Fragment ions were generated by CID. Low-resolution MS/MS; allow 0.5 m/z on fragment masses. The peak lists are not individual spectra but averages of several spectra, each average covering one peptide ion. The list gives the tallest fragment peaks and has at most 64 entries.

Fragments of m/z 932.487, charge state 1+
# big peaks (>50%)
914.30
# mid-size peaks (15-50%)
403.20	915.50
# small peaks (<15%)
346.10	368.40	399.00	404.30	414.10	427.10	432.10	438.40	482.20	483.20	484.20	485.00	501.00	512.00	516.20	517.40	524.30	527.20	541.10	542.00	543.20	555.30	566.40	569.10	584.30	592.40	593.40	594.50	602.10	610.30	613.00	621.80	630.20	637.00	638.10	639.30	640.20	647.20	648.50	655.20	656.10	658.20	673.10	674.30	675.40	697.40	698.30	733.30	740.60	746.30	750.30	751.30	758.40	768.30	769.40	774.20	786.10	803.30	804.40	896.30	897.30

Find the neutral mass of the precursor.
931.480 Da [(m/z − 1.00728) × 1].

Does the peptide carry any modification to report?
The answer is no.

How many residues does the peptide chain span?
10 residues.

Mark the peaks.
y5	403.20
y5 isotope	404.30
y6	516.20
b7-H2O	640.20
y7	647.20
b9-H2O	768.30
b9-H2O isotope	769.40
y9	803.30
y9 isotope	804.40
precursor-H2O	914.30

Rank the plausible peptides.
EGVMIGAGAK, probability 0.99

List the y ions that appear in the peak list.
y5, y6, y7 and y9.